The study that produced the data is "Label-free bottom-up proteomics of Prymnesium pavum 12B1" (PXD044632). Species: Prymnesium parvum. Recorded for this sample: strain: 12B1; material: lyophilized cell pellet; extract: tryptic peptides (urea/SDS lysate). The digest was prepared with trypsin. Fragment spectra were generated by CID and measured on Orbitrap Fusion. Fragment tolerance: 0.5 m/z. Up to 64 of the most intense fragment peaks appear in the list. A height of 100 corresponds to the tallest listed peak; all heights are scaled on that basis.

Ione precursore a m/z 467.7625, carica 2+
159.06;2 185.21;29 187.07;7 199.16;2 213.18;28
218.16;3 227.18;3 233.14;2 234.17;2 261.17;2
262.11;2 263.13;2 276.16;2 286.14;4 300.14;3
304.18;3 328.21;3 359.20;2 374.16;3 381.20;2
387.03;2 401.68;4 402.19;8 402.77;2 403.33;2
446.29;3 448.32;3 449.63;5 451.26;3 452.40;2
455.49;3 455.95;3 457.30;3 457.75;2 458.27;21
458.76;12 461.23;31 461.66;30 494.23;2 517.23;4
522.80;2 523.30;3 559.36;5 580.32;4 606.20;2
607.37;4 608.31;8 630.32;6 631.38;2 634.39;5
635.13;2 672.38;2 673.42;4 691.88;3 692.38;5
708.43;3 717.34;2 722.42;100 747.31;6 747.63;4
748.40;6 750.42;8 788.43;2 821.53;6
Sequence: LVDEFLAK
Confidence: 98%
Alternatives: n/a
Mods: none; Calculated mass: 933.5171 Da; Precursor mass error: -7.1 ppm; Protein: Trafficking protein particle complex subunit (AB1Y20_013982, A0AB34IFQ5)
Peak assignments:
* 218.16 = y2
* 607.37 = y5
* 722.42 = y6
* 821.53 = y7
* 213.18 = b2
* 328.21 = b3
* 457.30 = b4
* 717.34 = b6
* 788.43 = b7
* 461.23 = y4-NH3
* 402.19 = y7-H2O^2
* 185.21 = a2
* 300.14 = a3
* 458.27 = prec-H2O^2